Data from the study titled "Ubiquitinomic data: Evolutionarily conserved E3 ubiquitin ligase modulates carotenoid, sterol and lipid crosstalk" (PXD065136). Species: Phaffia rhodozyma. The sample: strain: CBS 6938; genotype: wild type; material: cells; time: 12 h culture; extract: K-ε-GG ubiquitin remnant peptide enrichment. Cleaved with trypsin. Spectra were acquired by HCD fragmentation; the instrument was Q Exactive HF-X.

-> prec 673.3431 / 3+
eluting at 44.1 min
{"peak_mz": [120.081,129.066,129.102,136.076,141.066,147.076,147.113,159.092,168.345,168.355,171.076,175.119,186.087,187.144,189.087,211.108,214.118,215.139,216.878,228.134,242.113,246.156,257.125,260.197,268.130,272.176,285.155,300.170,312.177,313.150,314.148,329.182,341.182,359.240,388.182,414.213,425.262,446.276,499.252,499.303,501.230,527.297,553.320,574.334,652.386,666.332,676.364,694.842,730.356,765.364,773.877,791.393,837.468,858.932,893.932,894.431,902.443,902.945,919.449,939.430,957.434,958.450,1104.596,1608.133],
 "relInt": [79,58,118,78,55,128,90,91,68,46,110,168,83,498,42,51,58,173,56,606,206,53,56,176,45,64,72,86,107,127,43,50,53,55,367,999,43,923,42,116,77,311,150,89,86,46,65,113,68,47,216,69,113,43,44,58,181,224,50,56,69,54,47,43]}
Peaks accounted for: 187.144 a2 | 902.945 y17^2 iso1 | 773.877 y14^2 | 902.443 y17^2 | 215.139 b2 | 175.119 y1 | 694.842 y12^2 | 312.177 y2 | 186.087 internal-AGG | 791.393 y6 | 730.356 y13^2 | 676.364 y5 | 894.431 y17-NH3^2 iso1 | 341.182 b4-H2O | 919.449 y7 | 329.182 internal-GISA | 765.364 y14-NH3^2 | 666.332 y11^2 | 893.932 y17-NH3^2 | 314.148 internal-AGGQ | 858.932 y16^2 | 425.262 y3
Plausible peptides:
1. TLSGISAGGQNLQDNHIHR: very high, 99%
Modified residues: none; Mass error: -0.7 ppm; Matched intensity: 28%; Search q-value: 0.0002; Species: Phaffia rhodozyma